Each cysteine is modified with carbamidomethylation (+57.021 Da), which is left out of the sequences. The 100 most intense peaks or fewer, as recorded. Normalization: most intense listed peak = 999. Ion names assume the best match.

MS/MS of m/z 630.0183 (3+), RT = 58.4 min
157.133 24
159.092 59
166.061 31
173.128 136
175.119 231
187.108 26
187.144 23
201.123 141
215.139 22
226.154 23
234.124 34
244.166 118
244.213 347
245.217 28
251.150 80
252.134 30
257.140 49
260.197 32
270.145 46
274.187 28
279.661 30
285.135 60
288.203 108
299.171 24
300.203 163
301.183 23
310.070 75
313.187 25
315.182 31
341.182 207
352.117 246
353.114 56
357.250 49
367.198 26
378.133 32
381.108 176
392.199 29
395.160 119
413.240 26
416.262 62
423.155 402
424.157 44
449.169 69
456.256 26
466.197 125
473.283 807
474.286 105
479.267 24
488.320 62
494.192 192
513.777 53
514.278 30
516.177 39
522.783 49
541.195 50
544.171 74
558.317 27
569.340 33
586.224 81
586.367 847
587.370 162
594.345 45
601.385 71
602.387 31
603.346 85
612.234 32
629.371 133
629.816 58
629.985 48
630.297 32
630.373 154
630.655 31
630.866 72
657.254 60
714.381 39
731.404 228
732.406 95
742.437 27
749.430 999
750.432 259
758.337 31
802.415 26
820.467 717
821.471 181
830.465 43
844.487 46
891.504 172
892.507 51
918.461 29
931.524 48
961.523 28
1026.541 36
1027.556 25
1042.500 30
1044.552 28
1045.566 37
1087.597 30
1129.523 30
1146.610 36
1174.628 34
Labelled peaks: y1+ at 175.12 | y2+ at 274.19 | y4+ at 488.32 | y5+ at 603.35 | y6+ at 731.40 | y7+ at 844.49 | y8+ at 931.52 | y9+ at 1045.57 | y10+ at 1146.61 | b2+ at 251.15 | b5+ at 558.32 | b5++ at 279.66 | b6++ at 315.18 | b7+ at 742.44 | b9++ at 479.27 | b10+ at 1044.55 | b10++ at 522.78 | y6-NH3+ at 714.38 | b8-H2O++ at 413.24 | b10-H2O+ at 1026.54 | b10-H2O++ at 513.78 | b10-H2O++ isotope at 514.28 | y6+ isotope at 732.41
Assignment: LHLGHALTNSIQDTIVR
Match confidence: 0.90
Modified residues: none; Calculated monoisotopic mass: 1887.0326 Da; Share of listed intensity explained: 13%; Bond coverage: 12 of 16; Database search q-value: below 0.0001; Observed mass: 1887.033 Da

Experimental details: In terms of species, the sample is from Entamoeba histolytica HM-1:IMSS. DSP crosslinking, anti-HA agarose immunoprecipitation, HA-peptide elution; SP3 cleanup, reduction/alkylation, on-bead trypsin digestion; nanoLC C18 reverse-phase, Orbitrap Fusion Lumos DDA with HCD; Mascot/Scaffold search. Sample details: strain: HM-1:IMSS; material: trophozoites; genotype: empty vector (pEhEx-HA mock); treatment: DSP crosslinking; medium: BIS medium; extract: anti-HA co-immunoprecipitation eluate. Proteolysis: trypsin. Acquired on Orbitrap Fusion Lumos.